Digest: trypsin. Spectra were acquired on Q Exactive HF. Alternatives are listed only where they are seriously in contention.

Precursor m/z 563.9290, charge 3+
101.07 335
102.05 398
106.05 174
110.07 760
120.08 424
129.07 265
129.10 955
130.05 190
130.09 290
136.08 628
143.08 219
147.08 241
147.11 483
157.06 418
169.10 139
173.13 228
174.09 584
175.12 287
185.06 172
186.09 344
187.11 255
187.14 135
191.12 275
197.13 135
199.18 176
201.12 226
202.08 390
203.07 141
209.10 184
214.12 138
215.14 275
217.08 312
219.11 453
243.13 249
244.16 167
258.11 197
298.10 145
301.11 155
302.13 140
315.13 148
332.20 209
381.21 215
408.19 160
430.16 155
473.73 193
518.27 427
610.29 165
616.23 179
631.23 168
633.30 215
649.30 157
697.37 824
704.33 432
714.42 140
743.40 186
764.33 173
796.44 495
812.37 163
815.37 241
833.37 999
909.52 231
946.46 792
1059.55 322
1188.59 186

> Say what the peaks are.
- 147.11: y(1) +K
- 381.21: y(3) +YA
- 518.27: y(4) +H
- 633.30: y(5) +D
- 704.33: y(6) +A
- 833.37: y(7) +E
- 946.46: y(8) +I
- 473.73: y(8)^2
- 1059.55: y(9) +L
- 1188.59: y(10) +E
- 202.08: b(2) +NS
- 631.23: b(6)
- 129.10: y(1)-H2O
- 130.09: y(1)-NH3
- 201.12: y(2)-NH3
- 815.37: y(7)-H2O
- 408.19: y(7)-H2O^2
- 185.06: b(2)-NH3
- 174.09: a(2)
- 186.09: int GQ
- 203.07: int SD
- 215.14: int EL-CO
- 243.13: int EL
- 258.11: int QE
- 301.11: int DGQ
- 315.13: int GQE
- 430.16: int DGQE
- 101.07: Q immonium
- 102.05: E immonium
- 110.07: H immonium
- 136.08: Y immonium

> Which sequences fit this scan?
NSDGQELIEADHYAK (confident)

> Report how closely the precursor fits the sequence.
The deviation from the calculated m/z of 563.9287 is +0.6 ppm.